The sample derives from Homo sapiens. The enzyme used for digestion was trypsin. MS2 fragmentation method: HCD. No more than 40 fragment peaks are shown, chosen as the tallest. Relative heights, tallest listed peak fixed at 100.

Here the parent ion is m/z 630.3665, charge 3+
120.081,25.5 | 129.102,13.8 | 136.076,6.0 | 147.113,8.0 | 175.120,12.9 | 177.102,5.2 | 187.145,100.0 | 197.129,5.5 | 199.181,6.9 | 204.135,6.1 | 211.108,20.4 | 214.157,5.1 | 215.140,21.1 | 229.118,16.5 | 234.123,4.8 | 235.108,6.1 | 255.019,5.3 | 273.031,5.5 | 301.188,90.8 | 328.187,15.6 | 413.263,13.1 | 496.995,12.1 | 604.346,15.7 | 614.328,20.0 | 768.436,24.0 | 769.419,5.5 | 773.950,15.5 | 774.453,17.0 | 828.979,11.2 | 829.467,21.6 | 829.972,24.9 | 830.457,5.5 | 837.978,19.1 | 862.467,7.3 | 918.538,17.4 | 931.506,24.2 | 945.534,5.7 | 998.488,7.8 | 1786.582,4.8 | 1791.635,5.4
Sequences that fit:
- TLQTSATLKDLLFGVPGK: highly likely
Calculated monoisotopic mass: 1888.0670 Da
Intensity explained: 63%
Source protein: Sterol regulatory element-binding protein cleavage-activating protein (SCAP, Q12770)
Location: 202-219
Peak identities: 187.15: a2, 301.19: y3, 120.08: Imm-F, 829.97: y16-NH3²⁺ 13C, 829.47: y16-NH3²⁺, 215.14: b2, 837.98: y16²⁺, 774.45: y15²⁺ 13C, 229.12: int(DL), 604.35: y6, 773.95: y15²⁺, 129.10: y1-H2O, 828.98: y16-H2O²⁺, 147.11: y1, 204.14: y2, 945.53: y9, 197.13: b2-H2O